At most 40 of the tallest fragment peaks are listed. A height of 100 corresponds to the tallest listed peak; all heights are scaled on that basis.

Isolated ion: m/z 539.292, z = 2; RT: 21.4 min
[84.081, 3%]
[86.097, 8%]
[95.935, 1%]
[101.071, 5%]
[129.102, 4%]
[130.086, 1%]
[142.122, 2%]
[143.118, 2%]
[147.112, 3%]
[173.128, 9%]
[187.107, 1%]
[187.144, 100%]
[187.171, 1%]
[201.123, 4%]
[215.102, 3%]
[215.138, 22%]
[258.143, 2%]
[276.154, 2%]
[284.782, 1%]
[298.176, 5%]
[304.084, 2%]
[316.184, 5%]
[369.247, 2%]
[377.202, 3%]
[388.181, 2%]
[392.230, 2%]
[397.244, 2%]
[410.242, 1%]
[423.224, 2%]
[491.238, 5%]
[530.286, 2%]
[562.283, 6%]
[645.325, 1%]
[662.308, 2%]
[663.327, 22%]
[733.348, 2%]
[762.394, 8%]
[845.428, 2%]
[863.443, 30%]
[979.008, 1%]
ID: TITVTANTEK (high, 99%)
Molecular formula: C45H80N12O18 | Share of listed intensity explained: 89% | Backbone bonds with an ion: 8 of 9
Peak labels:
84.081,immonium K-NH3
86.097,immonium L/I
129.102,y1-H2O+
130.086,y1-NH3+
147.112,y1+
173.128,TV-CO internal
187.144,a2+
201.123,TV internal
215.138,b2+
258.143,y2-H2O+
276.154,y2+
298.176,b3-H2O+
316.184,b3+
377.202,y3+
388.181,TANT internal
397.244,b4-H2O+
423.224,y8-H2O++
491.238,y4+
530.286,prec-H2O++
562.283,y5+
663.327,y6+
762.394,y7+
845.428,y8-H2O+
863.443,y8+

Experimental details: Source organism: Maribacter sp. MAR_2009_72. The sample: strain: MAR_2009_72 (DSM 29384); material: cells; medium: HaHa_100V with 0.3 g/L casamino acids; treatment: galactose; dose: 2 g/L; time: harvest at OD600 0.25. The digest was prepared with trypsin. The fragmentation method was HCD, and the measurements were made on Q Exactive HF.